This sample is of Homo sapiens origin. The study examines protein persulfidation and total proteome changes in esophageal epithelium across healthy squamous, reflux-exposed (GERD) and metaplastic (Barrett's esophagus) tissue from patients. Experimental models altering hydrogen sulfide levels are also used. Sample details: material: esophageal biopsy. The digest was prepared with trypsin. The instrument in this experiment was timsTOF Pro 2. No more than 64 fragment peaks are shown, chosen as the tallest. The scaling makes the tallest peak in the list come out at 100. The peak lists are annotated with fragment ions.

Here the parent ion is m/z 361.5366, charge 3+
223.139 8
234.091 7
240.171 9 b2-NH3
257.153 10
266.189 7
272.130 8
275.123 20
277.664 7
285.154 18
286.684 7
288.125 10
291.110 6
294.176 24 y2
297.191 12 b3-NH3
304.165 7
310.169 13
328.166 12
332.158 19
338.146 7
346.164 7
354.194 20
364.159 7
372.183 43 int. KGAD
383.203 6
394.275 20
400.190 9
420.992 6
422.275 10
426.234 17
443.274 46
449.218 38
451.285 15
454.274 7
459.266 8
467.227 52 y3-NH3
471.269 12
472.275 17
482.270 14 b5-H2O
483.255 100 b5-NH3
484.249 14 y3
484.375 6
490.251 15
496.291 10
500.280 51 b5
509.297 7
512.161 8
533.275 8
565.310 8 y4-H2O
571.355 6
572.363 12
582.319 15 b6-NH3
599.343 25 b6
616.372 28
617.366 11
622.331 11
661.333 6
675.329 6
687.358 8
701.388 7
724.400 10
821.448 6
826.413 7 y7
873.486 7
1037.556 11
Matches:
1) KKGADVW[Trp->Kynurenin]FK | likely, 75%
Observed mass: 1081.588 Da